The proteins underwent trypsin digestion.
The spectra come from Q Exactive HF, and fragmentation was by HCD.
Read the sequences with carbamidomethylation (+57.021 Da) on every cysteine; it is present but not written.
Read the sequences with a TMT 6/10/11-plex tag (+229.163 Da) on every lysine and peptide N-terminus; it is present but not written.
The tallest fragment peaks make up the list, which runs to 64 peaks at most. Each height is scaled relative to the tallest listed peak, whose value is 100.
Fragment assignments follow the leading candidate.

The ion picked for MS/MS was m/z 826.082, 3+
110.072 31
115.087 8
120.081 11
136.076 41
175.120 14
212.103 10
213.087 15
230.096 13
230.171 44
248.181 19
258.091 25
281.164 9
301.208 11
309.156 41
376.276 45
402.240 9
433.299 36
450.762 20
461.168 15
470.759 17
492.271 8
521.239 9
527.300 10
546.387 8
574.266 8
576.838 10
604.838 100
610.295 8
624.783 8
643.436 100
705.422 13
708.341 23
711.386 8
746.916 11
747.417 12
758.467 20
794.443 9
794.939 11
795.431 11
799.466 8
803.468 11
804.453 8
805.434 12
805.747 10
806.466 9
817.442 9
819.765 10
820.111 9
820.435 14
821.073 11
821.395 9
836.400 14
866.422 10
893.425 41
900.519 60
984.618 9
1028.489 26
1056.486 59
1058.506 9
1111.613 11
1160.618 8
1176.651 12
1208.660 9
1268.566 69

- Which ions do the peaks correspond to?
  376.276	y1 +K
433.299	y2 +G
546.387	y3 +L
643.436	y4 +P
803.468	y5 +C
402.240	y5 2+
900.519	y6 +P
450.762	y6 2+
1111.613	y8 +PN
1208.660	y9 +P
604.838	y9 2+
708.341	b4
836.400	b5 +Q
893.425	b6 +G
1056.486	b7 +Y
1268.566	b9 +PD
1028.489	a7
212.103	PN internal
213.087	PD internal
230.096	PC-CO internal
258.091	PC internal
309.156	PPN internal
521.239	PDPPN internal
120.081	imm F
136.076	imm Y
230.171	tag ion

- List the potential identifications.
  {"FSEDQGYPDPPNPCPLGK": "99%"}